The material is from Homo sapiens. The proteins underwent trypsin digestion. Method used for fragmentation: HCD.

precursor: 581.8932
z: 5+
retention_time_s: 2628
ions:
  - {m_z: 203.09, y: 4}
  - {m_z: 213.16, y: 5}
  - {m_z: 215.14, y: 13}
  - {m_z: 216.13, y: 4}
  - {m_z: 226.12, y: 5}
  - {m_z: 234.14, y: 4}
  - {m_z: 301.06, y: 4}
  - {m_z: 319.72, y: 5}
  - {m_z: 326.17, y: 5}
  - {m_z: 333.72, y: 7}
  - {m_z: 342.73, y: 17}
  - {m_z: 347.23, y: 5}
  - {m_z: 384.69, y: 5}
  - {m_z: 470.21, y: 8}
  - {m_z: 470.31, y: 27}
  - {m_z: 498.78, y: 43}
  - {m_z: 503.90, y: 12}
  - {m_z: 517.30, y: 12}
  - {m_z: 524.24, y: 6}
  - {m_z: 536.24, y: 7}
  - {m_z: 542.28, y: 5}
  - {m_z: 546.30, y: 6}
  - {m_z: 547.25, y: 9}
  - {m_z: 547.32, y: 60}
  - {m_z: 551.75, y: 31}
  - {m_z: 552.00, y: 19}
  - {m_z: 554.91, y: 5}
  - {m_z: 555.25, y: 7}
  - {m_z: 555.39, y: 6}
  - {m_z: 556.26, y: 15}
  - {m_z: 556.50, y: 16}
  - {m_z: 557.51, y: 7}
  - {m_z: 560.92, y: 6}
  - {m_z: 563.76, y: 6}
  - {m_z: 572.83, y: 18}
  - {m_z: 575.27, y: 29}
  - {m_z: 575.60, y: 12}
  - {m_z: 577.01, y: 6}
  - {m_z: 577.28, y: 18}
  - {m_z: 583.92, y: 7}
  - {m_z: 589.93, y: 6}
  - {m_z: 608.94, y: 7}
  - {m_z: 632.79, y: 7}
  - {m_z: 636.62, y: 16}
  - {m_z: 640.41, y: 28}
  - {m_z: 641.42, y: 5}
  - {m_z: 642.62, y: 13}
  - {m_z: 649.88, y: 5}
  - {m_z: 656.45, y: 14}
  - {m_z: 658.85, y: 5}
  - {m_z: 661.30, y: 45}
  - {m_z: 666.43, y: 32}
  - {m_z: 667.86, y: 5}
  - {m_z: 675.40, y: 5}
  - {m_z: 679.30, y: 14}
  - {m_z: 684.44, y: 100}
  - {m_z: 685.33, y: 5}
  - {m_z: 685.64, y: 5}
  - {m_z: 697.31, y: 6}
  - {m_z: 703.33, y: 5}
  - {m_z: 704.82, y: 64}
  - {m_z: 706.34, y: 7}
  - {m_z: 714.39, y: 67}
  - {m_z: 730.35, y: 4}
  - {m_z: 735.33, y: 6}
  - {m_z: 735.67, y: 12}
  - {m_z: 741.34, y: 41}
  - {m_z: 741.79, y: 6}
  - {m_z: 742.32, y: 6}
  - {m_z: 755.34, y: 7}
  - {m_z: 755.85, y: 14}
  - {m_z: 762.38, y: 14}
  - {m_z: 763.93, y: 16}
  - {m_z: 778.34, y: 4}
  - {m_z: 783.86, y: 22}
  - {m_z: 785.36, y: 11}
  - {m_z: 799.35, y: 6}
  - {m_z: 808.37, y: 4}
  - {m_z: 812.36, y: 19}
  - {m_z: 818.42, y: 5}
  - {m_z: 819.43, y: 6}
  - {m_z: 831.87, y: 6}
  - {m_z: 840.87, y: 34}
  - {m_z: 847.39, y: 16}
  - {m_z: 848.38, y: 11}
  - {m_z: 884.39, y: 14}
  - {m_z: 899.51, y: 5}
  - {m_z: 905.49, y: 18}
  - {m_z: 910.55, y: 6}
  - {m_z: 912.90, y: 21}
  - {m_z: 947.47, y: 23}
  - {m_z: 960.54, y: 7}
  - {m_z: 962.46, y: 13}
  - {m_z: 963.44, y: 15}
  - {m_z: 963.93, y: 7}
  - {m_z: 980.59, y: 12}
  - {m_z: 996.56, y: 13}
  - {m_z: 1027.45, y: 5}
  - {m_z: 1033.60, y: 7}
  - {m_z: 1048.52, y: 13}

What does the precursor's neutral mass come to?
2904.430 Da, from (m/z − 1.00728) × 5.

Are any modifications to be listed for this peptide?
None.

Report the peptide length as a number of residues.
30 residues in total.

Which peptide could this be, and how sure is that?
RVTLLTPAGATGSGGGTSGDSSKGEDKQDR - very high

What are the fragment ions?
* 215.14 = internal TL
* 216.13 = internal SK
* 226.12 = internal PAG
* 333.72 = b6-H2O^2
* 342.73 = b6^2
* 470.21 = y13^3
* 470.31 = b4
* 503.90 = y14^3
* 546.30 = y4
* 560.92 = y17^3
* 575.27 = y10^2
* 589.93 = y18^3
* 608.94 = y19^3
* 632.79 = y11^2
* 642.62 = y20^3
* 656.45 = a6
* 661.30 = y12^2
* 666.43 = b6-H2O
* 684.44 = b6
* 704.82 = y13^2
* 741.34 = y24^3
* 755.34 = y14^2
* 783.86 = y15^2
* 812.36 = y16^2
* 831.87 = y17-H2O^2
* 840.87 = y17^2
* 847.39 = y7
* 884.39 = y18^2
* 912.90 = y19^2
* 980.59 = b10
* 1027.45 = y22^2

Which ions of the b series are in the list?
b4, b6 and b10.

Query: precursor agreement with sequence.
Calculated m/z 581.8907 implies an error of +4.2 ppm.